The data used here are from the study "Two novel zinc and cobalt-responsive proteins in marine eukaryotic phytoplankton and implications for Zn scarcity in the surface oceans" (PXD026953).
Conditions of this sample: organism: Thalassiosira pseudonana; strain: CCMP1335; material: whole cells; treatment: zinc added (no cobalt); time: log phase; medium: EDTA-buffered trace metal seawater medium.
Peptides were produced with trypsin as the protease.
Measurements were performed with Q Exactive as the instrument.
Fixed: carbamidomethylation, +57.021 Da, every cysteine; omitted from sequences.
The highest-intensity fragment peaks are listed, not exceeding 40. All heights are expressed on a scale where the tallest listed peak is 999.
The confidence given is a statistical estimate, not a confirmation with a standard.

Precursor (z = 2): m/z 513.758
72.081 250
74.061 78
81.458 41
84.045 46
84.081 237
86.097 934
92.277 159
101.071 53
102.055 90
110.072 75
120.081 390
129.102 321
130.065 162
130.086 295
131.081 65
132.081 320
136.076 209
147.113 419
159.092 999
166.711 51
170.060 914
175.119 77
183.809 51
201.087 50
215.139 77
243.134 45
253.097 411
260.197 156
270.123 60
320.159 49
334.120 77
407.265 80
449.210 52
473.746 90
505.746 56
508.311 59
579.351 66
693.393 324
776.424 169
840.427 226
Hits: {"WM(+15.99)NATFLK": "99%"}
PTMs: oxidation on M2 | Intensity explained: 60% | Backbone bonds with an ion: 7 of 7 | Observed mass: 1025.501 Da | Stretches of unproven order: none
Identified fragments:
m/z 74.061: imm T
m/z 84.081: imm K-NH3
m/z 86.097: imm L/I
m/z 120.081: imm F
m/z 129.102: y1-H2O
m/z 130.086: y1-NH3
m/z 147.113: y1
m/z 159.092: imm W
m/z 260.197: y2
m/z 270.123: b2-CH4SO
m/z 320.159: int. ATF
m/z 334.120: b2
m/z 407.265: y3
m/z 508.311: y4
m/z 579.351: y5
m/z 693.393: y6
m/z 776.424: y7-CH4SO
m/z 840.427: y7